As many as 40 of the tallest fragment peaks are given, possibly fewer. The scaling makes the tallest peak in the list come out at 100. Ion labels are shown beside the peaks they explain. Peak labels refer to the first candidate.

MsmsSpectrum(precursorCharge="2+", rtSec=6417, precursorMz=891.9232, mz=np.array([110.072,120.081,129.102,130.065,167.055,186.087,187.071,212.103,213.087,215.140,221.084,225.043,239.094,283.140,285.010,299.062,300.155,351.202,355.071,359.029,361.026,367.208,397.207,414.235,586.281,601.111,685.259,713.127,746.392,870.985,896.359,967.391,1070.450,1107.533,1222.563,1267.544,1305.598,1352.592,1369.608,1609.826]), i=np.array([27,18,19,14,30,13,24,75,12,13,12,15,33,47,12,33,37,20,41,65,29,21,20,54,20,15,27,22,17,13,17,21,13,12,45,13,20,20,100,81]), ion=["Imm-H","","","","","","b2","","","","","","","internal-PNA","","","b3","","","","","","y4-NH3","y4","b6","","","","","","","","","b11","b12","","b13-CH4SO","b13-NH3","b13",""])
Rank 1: DALTNAVAHVDDM[+15.9949]PNAL (confidence 0.90)
Modified residues: oxidation on M13; Chemical formula: C74H119N21O28S; Monoisotopic mass: 1781.8254 Da; Mass error: +3.6 ppm; Precursor neutral mass: 1781.832 Da

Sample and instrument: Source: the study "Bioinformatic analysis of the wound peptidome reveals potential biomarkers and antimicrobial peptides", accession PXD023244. Species sampled: Homo sapiens. Conditions of this sample: material: wound fluid; method: Q Exactive HF-X, label free, data-dependent acquisition. Which protease was used? None; the peptides were measured undigested.